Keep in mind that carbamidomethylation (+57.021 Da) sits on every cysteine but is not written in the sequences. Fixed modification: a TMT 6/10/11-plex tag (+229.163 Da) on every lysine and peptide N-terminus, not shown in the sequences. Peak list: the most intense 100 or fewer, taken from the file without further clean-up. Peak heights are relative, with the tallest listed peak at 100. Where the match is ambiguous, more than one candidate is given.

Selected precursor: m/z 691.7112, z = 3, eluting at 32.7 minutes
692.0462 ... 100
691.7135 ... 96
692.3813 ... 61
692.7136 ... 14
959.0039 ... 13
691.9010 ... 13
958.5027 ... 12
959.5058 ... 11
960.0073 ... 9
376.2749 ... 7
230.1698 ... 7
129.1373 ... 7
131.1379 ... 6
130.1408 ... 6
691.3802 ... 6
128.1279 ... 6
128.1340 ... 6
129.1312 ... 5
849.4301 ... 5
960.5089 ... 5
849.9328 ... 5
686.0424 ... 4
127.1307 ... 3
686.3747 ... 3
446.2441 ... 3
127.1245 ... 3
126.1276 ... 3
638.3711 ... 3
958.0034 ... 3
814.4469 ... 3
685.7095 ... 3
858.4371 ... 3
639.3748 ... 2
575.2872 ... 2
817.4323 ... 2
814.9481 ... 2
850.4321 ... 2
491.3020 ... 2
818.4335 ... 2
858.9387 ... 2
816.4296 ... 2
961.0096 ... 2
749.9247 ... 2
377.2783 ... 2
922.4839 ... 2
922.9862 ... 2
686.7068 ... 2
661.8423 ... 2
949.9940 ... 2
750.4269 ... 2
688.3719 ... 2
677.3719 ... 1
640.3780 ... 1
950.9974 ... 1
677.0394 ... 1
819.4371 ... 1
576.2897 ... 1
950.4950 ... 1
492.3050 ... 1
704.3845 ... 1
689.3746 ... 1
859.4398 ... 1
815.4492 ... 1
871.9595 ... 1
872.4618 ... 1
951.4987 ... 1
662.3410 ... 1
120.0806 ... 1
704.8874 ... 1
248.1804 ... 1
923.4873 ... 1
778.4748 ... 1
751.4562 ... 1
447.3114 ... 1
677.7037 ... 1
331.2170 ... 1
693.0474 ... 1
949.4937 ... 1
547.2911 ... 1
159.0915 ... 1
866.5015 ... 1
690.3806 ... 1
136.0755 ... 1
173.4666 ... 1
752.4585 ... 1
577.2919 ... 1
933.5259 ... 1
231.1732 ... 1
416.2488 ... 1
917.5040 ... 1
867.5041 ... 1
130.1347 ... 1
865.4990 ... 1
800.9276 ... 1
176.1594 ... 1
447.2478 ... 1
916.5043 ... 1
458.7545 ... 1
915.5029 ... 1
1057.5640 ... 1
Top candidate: not identified

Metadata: Species: Thermochaetoides thermophila. Conditions of this sample: strain: CGMCC 3.17990; material: mycelium; medium: CCM medium; time: 3 days growth; temperature: 30, 50 and 55 °C mixed in one TMT set; fraction: 3. Proteolysis was carried out with trypsin. Run on Q Exactive Plus, fragmented with HCD.